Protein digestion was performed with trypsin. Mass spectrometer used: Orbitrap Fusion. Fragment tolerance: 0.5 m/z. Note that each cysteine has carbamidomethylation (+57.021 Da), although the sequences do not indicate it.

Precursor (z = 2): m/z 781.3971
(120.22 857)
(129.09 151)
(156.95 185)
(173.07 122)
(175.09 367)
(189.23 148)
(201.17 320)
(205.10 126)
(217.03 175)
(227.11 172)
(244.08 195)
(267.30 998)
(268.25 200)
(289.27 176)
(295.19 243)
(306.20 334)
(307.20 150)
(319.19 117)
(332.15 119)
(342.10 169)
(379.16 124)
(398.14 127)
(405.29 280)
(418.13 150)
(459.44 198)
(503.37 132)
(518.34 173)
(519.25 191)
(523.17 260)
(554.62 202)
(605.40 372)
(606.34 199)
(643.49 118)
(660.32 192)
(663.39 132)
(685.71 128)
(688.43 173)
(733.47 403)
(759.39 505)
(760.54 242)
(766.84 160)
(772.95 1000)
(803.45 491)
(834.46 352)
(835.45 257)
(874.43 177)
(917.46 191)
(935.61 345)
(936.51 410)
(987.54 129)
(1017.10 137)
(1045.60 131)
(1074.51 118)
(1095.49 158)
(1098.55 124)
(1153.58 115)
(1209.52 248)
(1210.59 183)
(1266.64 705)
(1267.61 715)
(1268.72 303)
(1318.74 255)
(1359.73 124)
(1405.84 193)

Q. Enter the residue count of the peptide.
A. 13 residues long.

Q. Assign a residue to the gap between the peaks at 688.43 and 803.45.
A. The step is 115.02; aspartate (D) has residue mass 115.03 and matches it.

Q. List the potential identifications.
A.
1) RSPFSIDQNVWGR, probability 99%

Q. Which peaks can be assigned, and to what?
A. 175.09: y1, 418.13: y3, 759.39: y6, 874.43: y7, 987.54: y8, 1074.51: y9, 1318.74: y11, 1405.84: y12, 244.08: b2, 688.43: b6, 803.45: b7, 1045.60: b9, 227.11: b2-NH3, 129.09: a1, 1359.73: a12, 660.32: y11++ or a6, 120.22: imm(F), 760.54: y6 M+1

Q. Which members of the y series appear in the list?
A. y1, y3, y6, y7, y8, y9, y11 and y12.